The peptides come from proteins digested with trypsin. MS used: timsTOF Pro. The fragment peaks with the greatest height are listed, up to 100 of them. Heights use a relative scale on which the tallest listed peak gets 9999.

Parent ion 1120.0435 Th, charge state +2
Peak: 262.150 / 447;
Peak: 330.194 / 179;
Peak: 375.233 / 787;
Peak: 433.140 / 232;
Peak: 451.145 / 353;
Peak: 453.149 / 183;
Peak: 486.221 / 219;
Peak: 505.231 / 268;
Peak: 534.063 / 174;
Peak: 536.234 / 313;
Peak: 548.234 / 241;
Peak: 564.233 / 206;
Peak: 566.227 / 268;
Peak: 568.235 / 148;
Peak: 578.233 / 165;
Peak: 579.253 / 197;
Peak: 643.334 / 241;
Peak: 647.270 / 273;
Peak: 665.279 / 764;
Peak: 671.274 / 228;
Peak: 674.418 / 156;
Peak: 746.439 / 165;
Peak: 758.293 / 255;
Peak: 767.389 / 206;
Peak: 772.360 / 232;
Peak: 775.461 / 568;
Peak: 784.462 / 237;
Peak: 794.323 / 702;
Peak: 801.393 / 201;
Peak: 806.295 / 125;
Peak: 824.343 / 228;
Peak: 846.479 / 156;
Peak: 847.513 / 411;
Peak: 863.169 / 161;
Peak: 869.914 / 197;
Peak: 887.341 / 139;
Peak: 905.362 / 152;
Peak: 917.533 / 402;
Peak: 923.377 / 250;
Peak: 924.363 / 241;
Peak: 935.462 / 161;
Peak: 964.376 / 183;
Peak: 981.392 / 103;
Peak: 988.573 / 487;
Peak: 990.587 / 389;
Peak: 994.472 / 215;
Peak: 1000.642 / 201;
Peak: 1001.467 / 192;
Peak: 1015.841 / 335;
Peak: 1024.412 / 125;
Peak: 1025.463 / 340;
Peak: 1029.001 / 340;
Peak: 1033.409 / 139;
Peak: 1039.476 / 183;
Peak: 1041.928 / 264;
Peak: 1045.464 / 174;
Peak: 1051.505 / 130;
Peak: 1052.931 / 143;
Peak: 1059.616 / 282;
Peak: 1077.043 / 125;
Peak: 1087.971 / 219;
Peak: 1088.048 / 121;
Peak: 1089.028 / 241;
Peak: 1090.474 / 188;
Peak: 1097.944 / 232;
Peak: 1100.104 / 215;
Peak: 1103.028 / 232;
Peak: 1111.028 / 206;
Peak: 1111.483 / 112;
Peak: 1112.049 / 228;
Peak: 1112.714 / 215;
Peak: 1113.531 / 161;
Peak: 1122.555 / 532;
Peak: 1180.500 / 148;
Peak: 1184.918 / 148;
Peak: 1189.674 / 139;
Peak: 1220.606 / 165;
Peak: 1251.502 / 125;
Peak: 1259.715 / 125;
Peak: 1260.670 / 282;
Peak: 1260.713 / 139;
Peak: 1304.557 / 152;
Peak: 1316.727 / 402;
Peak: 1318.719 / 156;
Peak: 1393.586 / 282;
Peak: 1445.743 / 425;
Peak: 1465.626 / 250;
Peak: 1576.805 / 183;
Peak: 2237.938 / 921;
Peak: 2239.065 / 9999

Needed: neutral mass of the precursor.
That works out to 2238.072 Da: (m/z − 1.00728) × 2.

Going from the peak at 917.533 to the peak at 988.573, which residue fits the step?
The residue matching the gap of 71.040 is alanine (A), residue mass 71.037.

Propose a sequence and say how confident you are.
SSM(+15.99)EITEEGAEAAAATSLVISR, high

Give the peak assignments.
* 262.150 = y2
* 375.233 = y3
* 433.140 = b4-H2O
* 451.145 = b4
* 536.234 = a5
* 564.233 = b5
* 647.270 = b6-H2O
* 665.279 = b6
* 674.418 = y6
* 775.461 = y7
* 794.323 = b7
* 905.362 = b8-H2O
* 917.533 = y9
* 923.377 = b8
* 988.573 = y10
* 1033.409 = b10-H2O
* 1059.616 = y11
* 1111.028 = p-H2O^2
* 1251.502 = b12
* 1259.715 = y13
* 1260.713 = y13 13C
* 1316.727 = y14
* 1393.586 = b14
* 1445.743 = y15
* 2239.065 = p

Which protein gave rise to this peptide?
Serpin domain-containing protein (A0A8C7QH58, Oncorhynchus mykiss), residues 454 to 475; it is shared, with other genes numbering 6.

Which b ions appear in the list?
b4, b5, b6, b7, b8, b12 and b14.

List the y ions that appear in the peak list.
y2, y3, y6, y7, y9, y10, y11, y13, y14 and y15.